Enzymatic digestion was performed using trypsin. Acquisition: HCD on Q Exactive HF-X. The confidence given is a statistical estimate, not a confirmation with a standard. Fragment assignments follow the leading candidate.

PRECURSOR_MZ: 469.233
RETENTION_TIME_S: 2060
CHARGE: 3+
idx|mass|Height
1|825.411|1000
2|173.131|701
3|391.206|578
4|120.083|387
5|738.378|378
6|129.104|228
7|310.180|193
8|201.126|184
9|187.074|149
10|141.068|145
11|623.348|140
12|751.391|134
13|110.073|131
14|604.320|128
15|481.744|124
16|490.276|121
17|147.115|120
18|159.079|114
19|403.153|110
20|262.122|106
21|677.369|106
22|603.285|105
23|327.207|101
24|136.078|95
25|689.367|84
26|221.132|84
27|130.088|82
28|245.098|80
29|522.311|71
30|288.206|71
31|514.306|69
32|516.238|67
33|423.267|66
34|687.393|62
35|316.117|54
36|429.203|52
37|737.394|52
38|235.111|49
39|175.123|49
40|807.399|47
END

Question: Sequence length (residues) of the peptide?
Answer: Residues: 12.

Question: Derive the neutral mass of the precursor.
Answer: The expression (m/z − 1.00728) × 3 evaluates to 1404.677 Da.

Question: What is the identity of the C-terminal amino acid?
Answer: R, that is, arginine.

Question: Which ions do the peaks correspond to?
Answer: 175.123 y1 +R, 288.206 y2 +L, 522.311 y4 +AY, 738.378 y6 +TD, 825.411 y7 +S, 481.744 y8++ +H, 603.285 y10++ +NE, 201.126 b2 +SL, 807.399 y7-H2O, 173.131 a2, 235.111 int. AY, 110.073 Imm-H, 136.078 Imm-Y

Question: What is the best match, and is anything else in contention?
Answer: SLNEHSTDAYLR
Probability correct: 0.99
Another precursor seems to contribute: ADFNVPM[+15.9949]K (2+), giving 147.115 y1, 187.074 b2, 391.206 y3, 490.276 y4, 604.320 y5, 751.391 y6